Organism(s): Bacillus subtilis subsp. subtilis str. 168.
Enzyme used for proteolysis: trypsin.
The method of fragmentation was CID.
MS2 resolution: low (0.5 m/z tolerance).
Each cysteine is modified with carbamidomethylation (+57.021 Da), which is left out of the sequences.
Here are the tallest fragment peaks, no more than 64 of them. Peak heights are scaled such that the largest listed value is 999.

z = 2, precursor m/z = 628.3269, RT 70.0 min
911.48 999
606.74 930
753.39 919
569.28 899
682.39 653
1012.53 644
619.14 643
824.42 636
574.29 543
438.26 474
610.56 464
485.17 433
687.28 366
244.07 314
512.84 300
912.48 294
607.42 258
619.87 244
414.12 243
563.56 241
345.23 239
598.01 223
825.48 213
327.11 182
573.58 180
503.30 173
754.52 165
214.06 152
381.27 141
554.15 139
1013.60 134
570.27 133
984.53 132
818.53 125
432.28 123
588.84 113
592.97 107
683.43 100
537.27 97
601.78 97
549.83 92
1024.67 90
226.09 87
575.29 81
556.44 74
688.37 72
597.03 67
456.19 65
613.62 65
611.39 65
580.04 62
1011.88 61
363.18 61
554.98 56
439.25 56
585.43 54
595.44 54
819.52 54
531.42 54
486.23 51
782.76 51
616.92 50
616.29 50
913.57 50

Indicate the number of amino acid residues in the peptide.
12 residues.

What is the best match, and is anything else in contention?
1) [Carbamyl]-STLSAAIMGHPK: 90%

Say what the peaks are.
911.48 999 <y9>
606.74 930 <none>
753.39 919 <y7>
569.28 899 <y5>
682.39 653 <y6>
1012.53 644 <b10>
619.14 643 <parent-18^2+>
824.42 636 <y8>
574.29 543 <b6>
438.26 474 <y4>
610.56 464 <none>
485.17 433 <b5-18>
687.28 366 <b7>
244.07 314 <y2>
512.84 300 <y10^2+>
912.48 294 <y9 M+1>
607.42 258 <none>
619.87 244 <none>
414.12 243 <b4-18>
563.56 241 <y11^2+>
345.23 239 <b3>
598.01 223 <none>
825.48 213 <y8 M+1>
327.11 182 <b3-18>
573.58 180 <none>
503.30 173 <b5>
754.52 165 <y7 M+1>
214.06 152 <b2-18>
381.27 141 <y3>
554.15 139 <none>
1013.60 134 <b10 M+1>
570.27 133 <y5 M+1>
984.53 132 <a10>
818.53 125 <b8>
432.28 123 <b4>
588.84 113 <none>
592.97 107 <none>
683.43 100 <y6 M+1>
537.27 97 <none>
601.78 97 <none>
549.83 92 <none>
1024.67 90 <y10>
226.09 87 <y2-18>
575.29 81 <b6 M+1>
556.44 74 <none>
688.37 72 <b7 M+1>
597.03 67 <none>
456.19 65 <y9^2+>
613.62 65 <none>
611.39 65 <none>
580.04 62 <none>
1011.88 61 <none>
363.18 61 <y3-18>
554.98 56 <none>
439.25 56 <y4 M+1>
585.43 54 <none>
595.44 54 <none>
819.52 54 <b8 M+1>
531.42 54 <none>
486.23 51 <none>
782.76 51 <none>
616.92 50 <none>
616.29 50 <none>
913.57 50 <none>

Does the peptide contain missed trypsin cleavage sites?
No missed cleavages.